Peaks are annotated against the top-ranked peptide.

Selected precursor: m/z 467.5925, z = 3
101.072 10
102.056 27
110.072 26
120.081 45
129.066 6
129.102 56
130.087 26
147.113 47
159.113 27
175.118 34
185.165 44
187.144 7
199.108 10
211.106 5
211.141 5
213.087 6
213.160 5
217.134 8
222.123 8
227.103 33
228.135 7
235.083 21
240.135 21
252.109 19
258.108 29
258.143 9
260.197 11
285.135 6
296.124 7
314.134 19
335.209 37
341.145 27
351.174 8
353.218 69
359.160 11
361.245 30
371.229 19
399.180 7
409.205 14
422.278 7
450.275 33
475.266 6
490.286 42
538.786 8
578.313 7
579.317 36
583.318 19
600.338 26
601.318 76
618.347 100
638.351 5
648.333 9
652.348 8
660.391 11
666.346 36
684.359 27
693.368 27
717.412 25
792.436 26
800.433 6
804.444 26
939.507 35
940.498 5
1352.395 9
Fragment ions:
618.347: y5
601.318: y5-NH3
353.218: b3-H2O
129.102: y1-H2O
147.113: y1
490.286: y4
666.346: b6-H2O
579.317: b5-H2O
227.103: internal-PE
450.275: b4-H2O
361.245: y3
258.108: internal-QE
102.056: a1
684.359: b6
804.444: y7
130.087: y1-NH3
600.338: y5-H2O
717.412: y6
240.135: b2-H2O
371.229: b3
314.134: internal-PES
260.197: y2
199.108: internal-PE-CO
101.072: Imm-Q
258.143: b2
296.124: internal-PES-H2O
228.135: internal-VQ
Candidate peptides:
- EKLPESVQETIK: confident, 99%
Molecular formula: C61H105N15O22
Explained intensity: 60%
Bond coverage: 9 of 11
Residues the ladder does not order: E1-K2, P4-E5

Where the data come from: Sample origin: Verticillium dahliae JR2. Experimental condition: strain: JR2; material: mycelium; medium: potato dextrose medium; time: 72 h growth; extract: GFP-Trap affinity pull-down. The sample was digested using trypsin. Source instrument: Q Exactive HF. Fragments with a clear isotope pattern were recalculated as singly charged ions.